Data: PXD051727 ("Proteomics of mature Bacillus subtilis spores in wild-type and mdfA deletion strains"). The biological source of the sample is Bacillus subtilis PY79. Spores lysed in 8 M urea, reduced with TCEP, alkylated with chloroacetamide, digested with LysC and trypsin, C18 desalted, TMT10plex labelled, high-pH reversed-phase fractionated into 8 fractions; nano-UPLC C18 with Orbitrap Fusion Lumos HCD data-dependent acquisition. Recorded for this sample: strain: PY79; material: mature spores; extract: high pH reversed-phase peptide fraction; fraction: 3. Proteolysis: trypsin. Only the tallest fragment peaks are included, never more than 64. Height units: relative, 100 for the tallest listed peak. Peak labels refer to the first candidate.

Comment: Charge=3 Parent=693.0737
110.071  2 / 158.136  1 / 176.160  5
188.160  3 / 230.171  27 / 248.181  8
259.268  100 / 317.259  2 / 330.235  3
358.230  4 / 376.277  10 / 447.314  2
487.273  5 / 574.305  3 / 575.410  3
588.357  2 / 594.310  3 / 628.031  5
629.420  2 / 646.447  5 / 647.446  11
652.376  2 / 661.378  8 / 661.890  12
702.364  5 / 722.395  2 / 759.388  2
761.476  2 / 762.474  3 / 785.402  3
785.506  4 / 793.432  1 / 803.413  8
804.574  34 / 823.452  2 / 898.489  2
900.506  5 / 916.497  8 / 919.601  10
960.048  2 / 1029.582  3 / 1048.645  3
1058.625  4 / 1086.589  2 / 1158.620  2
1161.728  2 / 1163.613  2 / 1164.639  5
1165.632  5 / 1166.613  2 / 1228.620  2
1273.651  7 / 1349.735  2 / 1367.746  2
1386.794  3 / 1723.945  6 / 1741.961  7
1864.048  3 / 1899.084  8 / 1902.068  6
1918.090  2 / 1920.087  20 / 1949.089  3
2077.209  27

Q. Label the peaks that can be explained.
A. 230.171: intact tag | 330.235: a(1) | 358.230: b(1) | 376.277: y(1) | 487.273: b(2) | 574.305: b(3) | 702.364: b(4) | 785.402: b(5)-H2O | 803.413: b(5) | 804.574: y(3) | 898.489: b(6)-H2O | 916.497: b(6) | 919.601: y(4) | 1029.582: b(7) | 1048.645: y(5) | 1158.620: b(8) | 1161.728: y(6) | 1273.651: b(9) | 2077.209: parent

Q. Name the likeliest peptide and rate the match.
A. (tmt)-QESQTLIEN(deam)AK(tmt)K(tmt)
Probability: 0.99
Also possible: nothing close

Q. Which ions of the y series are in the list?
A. y1, y3, y4, y5 and y6.

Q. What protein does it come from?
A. ATP synthase subunit b (atpF, P37814), residues 80 to 91.